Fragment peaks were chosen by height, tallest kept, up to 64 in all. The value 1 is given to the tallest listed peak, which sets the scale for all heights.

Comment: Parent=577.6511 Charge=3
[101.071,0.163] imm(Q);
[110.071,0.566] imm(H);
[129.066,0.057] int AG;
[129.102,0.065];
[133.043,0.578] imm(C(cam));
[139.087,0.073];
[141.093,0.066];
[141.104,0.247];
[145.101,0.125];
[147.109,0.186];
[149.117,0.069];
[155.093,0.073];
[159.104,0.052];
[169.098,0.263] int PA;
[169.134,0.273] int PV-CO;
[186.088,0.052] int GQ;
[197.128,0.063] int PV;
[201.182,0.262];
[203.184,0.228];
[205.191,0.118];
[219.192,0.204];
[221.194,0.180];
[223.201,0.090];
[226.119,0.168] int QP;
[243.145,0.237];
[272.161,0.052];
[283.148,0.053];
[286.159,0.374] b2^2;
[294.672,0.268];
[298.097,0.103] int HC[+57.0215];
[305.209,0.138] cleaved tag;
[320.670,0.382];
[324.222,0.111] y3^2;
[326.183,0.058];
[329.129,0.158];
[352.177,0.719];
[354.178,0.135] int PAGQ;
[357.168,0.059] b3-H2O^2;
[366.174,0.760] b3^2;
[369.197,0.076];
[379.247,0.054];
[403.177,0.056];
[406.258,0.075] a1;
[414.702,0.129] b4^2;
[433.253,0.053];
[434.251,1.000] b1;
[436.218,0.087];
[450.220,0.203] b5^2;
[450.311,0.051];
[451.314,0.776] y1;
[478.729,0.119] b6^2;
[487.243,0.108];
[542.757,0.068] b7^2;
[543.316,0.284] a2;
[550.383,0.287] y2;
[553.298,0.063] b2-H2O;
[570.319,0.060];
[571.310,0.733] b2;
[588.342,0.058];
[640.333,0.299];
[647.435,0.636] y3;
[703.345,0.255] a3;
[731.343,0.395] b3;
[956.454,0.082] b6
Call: [+304.2054]-EHC[+57.0215]PAGQPVK[+304.2054]
Posterior probability: 99%
PTMs: an iTRAQ 8-plex tag on the N-terminus, carbamidomethylation on C3 and an iTRAQ 8-plex tag on K10
Molecular formula: C61[13C]14H123N21[15N]2O21S
Calculated mass: 1729.9395 Da
Error: -4.6 ppm
Explained intensity: 65%
Protein: Pre-mRNA-processing-splicing factor 8 (PRPF8, A0A452F0S3)
Residues: 433-442
Taxon: Capra hircus

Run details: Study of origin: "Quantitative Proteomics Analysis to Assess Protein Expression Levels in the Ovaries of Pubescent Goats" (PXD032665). The biological source of the sample is Capra hircus. Experimental condition: strain: Anhui white goat; material: ovary; itraq mix: prepubertal and pubertal ovaries. Peptides were generated by digestion with trypsin. Instrument | Q Exactive HF.